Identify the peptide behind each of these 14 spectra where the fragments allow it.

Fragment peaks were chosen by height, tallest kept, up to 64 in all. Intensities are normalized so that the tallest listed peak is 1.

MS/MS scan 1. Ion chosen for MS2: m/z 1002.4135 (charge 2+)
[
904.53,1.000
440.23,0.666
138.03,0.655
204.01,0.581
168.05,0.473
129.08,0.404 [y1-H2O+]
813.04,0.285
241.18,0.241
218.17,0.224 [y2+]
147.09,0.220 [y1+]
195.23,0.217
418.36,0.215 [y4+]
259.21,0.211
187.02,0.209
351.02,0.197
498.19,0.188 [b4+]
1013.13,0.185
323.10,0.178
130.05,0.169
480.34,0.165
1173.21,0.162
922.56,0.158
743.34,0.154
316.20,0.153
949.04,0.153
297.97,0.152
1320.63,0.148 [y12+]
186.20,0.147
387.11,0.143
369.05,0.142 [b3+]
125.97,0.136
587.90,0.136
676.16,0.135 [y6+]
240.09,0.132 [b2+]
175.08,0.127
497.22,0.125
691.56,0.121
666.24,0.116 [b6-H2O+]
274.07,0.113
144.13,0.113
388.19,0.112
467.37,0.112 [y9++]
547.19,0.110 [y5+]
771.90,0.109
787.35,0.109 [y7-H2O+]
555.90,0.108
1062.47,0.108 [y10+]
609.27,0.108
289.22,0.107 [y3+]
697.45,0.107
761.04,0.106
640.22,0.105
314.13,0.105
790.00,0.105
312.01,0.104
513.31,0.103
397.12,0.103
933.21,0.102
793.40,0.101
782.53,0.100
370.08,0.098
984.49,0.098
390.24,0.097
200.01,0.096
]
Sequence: [Dehydrated]-EKEEGEEEEGAEEEEAAK, near certain

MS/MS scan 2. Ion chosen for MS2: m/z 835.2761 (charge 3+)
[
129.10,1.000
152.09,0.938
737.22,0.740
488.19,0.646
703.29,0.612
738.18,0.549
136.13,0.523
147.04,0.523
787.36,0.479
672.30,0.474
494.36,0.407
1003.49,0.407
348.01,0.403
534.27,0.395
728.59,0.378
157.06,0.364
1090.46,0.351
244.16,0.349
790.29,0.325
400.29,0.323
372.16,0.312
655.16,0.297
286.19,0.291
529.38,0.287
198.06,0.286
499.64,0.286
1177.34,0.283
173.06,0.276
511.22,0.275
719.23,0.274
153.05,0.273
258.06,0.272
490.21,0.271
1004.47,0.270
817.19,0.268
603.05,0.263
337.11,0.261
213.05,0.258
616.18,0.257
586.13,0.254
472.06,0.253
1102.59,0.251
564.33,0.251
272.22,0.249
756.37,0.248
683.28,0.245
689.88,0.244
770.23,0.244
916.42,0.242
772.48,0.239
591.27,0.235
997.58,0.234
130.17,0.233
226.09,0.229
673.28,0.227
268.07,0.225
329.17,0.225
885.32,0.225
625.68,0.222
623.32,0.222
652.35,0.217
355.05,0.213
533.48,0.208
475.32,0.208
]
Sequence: no reliable match

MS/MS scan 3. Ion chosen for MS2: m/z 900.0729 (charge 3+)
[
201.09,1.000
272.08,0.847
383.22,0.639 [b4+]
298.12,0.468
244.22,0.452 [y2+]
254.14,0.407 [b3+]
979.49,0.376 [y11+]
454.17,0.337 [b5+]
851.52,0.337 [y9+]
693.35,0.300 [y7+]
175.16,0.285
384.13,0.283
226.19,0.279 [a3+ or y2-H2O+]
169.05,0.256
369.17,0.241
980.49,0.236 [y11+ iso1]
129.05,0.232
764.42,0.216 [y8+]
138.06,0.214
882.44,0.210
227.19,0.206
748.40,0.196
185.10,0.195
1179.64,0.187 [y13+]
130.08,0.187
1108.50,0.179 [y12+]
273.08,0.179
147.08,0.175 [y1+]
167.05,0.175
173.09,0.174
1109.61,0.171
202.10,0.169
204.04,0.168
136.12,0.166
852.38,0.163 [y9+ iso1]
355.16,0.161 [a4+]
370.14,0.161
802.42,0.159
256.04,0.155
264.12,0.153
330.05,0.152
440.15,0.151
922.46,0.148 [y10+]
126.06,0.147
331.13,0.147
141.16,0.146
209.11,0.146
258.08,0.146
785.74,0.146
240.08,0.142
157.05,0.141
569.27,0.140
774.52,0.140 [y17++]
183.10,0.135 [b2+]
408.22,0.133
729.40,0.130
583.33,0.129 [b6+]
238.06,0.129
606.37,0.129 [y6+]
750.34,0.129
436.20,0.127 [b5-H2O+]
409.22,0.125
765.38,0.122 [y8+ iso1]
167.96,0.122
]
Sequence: [Dehydrated]-EAAEAEPAEPSSPAAEAEGASASSTSSPK, near certain

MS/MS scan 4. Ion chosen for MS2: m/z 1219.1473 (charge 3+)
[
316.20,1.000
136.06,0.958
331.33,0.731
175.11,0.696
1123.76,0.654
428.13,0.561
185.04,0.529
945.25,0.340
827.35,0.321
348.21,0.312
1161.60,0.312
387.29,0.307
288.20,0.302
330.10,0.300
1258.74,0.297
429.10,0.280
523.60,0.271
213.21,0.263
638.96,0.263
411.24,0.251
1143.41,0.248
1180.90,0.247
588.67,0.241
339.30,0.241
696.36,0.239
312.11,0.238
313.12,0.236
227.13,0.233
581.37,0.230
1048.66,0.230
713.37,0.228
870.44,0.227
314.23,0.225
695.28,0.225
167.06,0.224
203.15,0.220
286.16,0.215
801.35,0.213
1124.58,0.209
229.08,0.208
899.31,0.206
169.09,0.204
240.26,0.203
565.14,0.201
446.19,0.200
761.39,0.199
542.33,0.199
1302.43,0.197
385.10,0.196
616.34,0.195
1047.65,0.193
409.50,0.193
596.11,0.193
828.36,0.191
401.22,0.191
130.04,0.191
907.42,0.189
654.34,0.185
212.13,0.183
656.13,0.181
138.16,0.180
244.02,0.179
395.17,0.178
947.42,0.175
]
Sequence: no reliable match

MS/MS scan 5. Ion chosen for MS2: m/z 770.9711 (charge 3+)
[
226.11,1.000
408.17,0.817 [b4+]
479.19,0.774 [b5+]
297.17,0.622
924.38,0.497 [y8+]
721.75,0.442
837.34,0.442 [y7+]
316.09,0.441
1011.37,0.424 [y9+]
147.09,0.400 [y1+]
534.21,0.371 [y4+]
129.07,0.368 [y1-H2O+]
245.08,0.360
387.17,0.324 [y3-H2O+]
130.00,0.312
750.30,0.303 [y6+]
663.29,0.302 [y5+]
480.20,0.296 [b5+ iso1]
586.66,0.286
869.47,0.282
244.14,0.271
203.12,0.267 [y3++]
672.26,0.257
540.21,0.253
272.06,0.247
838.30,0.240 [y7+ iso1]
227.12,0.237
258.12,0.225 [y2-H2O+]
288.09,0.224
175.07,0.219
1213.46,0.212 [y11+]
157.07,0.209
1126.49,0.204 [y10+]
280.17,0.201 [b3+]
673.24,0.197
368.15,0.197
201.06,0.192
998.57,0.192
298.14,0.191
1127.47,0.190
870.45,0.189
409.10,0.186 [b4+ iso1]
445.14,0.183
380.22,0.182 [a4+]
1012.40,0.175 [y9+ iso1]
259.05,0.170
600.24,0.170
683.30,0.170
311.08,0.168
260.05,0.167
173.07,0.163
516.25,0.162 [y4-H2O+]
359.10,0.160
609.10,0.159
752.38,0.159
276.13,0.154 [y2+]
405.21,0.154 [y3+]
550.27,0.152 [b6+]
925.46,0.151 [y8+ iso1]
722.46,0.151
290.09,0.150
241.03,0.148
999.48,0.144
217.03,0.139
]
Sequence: [Gln->pyro-Glu]-QAPQAAGDSSSDSDSSSSEEEEK, near certain

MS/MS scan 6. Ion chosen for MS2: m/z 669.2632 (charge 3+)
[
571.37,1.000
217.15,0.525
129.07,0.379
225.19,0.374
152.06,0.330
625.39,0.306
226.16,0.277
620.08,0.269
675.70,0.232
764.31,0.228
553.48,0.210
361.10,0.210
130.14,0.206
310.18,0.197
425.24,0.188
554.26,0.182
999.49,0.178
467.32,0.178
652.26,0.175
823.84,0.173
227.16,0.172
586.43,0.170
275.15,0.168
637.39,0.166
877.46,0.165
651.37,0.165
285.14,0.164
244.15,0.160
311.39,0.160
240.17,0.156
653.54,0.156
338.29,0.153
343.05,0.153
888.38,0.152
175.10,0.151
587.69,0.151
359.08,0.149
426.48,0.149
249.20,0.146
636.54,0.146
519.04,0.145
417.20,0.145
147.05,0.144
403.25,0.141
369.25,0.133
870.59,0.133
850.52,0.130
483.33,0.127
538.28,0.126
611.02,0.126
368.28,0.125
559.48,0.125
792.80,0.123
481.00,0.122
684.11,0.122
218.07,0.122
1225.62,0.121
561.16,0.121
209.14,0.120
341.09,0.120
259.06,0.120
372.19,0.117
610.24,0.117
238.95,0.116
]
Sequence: no peptide assigned

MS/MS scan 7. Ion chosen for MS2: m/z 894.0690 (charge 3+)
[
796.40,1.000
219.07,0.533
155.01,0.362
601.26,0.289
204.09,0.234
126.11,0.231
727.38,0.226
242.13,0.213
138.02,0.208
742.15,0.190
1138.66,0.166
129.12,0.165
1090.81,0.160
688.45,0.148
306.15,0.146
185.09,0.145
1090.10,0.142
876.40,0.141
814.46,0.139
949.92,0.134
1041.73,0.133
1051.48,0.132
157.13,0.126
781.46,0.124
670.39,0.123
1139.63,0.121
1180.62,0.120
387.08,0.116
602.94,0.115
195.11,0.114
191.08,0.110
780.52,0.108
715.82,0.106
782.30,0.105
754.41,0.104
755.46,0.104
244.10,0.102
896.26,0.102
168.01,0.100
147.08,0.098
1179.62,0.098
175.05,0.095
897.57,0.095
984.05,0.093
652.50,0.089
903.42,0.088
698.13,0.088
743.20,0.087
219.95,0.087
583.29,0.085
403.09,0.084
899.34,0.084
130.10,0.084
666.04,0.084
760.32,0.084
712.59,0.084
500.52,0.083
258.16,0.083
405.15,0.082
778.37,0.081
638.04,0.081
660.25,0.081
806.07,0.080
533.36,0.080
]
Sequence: unknown

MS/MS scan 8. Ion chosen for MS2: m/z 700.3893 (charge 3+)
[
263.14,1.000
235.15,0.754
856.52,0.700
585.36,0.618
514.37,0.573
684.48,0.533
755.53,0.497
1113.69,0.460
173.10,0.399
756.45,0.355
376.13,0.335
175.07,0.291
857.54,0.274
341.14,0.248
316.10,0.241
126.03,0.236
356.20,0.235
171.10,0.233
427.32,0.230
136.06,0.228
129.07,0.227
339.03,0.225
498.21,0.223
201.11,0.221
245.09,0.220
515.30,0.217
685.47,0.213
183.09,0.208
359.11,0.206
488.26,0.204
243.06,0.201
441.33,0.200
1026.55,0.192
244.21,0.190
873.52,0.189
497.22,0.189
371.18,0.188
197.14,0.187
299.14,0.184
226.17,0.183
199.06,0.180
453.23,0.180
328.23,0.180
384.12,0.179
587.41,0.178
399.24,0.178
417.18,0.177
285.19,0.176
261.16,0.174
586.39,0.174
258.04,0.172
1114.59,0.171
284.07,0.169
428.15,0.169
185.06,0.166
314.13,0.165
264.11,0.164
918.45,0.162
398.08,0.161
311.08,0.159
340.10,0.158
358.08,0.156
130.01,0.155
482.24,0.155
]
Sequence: unassigned

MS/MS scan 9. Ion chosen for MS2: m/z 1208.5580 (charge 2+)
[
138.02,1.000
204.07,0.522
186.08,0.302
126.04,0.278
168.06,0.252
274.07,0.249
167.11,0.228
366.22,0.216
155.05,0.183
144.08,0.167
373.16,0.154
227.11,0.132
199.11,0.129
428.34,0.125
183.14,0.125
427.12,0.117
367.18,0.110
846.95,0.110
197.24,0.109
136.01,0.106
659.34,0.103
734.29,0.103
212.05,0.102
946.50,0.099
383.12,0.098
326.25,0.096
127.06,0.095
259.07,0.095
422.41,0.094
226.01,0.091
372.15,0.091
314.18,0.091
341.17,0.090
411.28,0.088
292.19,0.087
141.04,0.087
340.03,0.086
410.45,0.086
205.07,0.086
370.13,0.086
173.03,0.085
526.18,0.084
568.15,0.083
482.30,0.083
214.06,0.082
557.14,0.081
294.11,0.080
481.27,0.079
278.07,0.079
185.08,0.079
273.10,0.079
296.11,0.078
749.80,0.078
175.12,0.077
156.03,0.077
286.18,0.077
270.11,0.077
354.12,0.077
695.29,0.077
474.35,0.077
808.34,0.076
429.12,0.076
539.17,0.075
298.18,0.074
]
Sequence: unassigned

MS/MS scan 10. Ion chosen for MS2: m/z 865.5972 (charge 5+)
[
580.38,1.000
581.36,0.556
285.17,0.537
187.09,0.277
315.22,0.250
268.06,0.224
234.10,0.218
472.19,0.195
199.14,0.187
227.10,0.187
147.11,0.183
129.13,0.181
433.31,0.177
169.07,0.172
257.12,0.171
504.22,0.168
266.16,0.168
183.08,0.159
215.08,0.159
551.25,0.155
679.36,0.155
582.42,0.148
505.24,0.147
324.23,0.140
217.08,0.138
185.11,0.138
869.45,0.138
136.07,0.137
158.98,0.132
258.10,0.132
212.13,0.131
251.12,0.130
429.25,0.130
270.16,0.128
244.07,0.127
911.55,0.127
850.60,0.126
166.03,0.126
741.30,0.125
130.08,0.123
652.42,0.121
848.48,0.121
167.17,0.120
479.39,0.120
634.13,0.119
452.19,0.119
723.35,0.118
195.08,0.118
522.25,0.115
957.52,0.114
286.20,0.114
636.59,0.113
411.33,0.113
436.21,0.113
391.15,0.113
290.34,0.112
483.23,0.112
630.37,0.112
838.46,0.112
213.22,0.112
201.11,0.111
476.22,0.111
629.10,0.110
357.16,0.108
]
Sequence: no reliable match

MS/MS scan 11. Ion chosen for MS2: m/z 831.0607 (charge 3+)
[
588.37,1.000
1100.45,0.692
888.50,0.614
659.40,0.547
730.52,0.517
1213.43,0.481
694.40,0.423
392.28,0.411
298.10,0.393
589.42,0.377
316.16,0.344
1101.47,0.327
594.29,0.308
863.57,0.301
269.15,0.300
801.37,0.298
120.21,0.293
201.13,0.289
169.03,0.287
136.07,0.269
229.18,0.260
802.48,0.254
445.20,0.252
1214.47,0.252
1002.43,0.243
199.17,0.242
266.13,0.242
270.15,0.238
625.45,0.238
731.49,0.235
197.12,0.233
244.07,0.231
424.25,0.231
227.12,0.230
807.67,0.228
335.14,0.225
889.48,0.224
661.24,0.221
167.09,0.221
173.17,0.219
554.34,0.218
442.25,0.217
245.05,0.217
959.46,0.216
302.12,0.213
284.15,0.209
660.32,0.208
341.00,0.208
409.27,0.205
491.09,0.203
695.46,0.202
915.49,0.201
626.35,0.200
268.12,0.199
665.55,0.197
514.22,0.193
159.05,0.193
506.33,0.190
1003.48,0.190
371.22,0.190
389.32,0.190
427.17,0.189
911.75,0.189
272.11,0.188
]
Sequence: no reliable match

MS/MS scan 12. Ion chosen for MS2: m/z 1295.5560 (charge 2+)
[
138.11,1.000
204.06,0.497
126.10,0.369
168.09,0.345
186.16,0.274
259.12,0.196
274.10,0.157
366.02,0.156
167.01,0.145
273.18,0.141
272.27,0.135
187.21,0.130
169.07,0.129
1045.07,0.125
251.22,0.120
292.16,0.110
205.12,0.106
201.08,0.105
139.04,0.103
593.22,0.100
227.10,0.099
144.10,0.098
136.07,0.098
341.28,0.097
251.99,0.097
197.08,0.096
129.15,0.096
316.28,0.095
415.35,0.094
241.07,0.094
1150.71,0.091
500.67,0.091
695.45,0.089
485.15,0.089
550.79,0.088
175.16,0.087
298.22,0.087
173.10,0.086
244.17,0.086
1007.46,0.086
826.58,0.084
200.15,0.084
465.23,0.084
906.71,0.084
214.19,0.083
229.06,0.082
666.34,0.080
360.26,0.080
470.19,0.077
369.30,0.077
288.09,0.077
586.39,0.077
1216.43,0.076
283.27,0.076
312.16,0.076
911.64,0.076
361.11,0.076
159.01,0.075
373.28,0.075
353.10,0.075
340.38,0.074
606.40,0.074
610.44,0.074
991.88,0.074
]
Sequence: unassigned

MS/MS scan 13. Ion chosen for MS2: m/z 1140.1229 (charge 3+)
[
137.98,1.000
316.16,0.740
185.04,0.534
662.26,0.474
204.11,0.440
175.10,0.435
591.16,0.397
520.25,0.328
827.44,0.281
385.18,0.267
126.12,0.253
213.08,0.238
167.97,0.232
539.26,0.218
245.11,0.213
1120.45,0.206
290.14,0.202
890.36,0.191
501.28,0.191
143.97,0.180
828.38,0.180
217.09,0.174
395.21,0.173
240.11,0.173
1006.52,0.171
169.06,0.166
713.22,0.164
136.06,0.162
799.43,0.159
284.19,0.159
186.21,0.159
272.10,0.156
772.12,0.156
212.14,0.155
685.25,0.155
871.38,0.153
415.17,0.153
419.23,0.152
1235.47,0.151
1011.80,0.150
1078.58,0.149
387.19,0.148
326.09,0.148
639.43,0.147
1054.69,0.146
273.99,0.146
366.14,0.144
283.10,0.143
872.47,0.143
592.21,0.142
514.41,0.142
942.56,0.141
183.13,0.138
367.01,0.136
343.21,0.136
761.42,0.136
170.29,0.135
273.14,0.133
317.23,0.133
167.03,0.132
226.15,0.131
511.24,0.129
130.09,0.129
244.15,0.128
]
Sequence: unknown

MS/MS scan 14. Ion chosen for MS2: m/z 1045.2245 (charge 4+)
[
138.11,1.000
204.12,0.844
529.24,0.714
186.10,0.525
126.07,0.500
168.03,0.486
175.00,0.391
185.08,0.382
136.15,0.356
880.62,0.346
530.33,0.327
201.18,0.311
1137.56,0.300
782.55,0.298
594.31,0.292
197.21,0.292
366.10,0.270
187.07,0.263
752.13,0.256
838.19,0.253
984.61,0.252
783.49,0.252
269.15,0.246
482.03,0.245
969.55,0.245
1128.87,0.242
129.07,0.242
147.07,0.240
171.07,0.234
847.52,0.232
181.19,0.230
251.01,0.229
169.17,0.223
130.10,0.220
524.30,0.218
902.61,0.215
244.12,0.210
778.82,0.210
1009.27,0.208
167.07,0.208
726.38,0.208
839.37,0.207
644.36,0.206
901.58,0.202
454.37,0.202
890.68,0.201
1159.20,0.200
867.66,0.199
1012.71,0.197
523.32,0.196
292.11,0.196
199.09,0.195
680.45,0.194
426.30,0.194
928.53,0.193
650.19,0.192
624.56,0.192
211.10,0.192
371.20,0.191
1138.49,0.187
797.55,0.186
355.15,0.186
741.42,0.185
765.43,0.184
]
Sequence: unknown

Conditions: The sample material stems from Mus musculus. MS/MS acquired on Orbitrap Fusion Lumos. Low-resolution MS/MS; allow 0.5 m/z on fragment masses.